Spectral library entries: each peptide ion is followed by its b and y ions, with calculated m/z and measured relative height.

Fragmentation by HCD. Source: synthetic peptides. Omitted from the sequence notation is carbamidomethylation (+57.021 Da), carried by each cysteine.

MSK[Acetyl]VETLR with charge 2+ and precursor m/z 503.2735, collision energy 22
617.362: 100.0 y5
518.293: 85.0 y4
394.237: 71.0 y6(2+)
437.753: 69.0 y7(2+)
874.499: 58.0 y7
787.467: 50.0 y6
389.185: 48.0 b3
219.080: 29.0 b2
488.254: 29.0 b4
389.251: 26.0 y3
175.119: 10.0 y1
288.203: 7.0 y2
718.344: 2.0 b6
831.428: 2.0 b7

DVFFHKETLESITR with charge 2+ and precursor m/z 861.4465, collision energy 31
1076.595: 100.0 y9
948.500: 99.0 y8
607.330: 91.0 y10(2+)
1213.654: 60.0 y10
754.399: 52.0 y12(2+)
362.171: 49.0 b3
819.457: 40.0 y7
680.865: 38.0 y11(2+)
215.103: 29.0 b2
803.933: 29.0 y13(2+)
646.298: 25.0 b5
476.283: 22.0 y4
774.393: 22.0 b6
175.119: 21.0 y1
1360.722: 21.0 y11
903.436: 11.0 b7
605.325: 10.0 y5
718.409: 10.0 y6
538.801: 8.0 y9(2+)
276.167: 7.0 y2
1507.790: 7.0 y12
509.239: 6.0 b4
1246.610: 5.0 b10
1004.484: 3.0 b8

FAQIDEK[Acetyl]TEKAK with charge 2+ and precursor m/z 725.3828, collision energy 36
990.510: 100.0 y8
347.171: 66.0 b3
1103.594: 64.0 y9
219.113: 47.0 b2
346.245: 35.0 y3
875.483: 35.0 y7
576.335: 33.0 y5
746.441: 30.0 y6
218.150: 21.0 y2
147.113: 18.0 y1
475.287: 18.0 y4
1231.653: 16.0 y10
651.849: 10.0 y11(2+)
552.301: 9.0 y9(2+)
495.759: 8.0 y8(2+)
438.245: 5.0 y7(2+)
1302.690: 5.0 y11
616.330: 3.0 y10(2+)
704.325: 2.0 b6

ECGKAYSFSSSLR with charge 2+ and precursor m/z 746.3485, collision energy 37
1017.500: 100.0 y9
946.463: 85.0 y8
783.400: 60.0 y7
175.119: 28.0 y1
1202.616: 25.0 y11
696.367: 22.0 y6
549.299: 18.0 y5
290.081: 11.0 b2
546.234: 8.0 b5
1145.595: 7.0 y10
462.267: 6.0 y4
375.235: 5.0 y3
288.203: 4.0 y2
573.301: 4.0 y10(2+)
681.827: 4.0 y12(2+)
347.102: 3.0 b3
475.197: 2.0 b4
601.812: 2.0 y11(2+)